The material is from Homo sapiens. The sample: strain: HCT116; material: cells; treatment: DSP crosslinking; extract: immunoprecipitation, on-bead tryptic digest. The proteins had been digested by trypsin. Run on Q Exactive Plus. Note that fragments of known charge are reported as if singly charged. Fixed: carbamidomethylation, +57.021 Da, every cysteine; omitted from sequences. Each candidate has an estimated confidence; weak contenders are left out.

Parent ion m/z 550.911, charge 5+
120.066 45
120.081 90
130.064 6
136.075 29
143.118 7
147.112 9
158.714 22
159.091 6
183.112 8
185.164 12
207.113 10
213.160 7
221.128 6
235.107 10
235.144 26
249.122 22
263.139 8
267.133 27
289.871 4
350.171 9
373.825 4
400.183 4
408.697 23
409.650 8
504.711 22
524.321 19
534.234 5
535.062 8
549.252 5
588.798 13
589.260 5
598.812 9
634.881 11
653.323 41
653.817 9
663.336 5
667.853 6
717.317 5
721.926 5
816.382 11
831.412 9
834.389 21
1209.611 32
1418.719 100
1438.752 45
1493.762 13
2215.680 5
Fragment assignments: 524.321 is b9^2+, 721.926 is b14^2+, 831.412 is y8, 1209.611 is y12, 1418.719 is y15-H2O, 1493.762 is y16
Shortlist:
- LRLPPEKVNPLGGAVALGHPLGCTGAR (0.60)
- something else (0.40)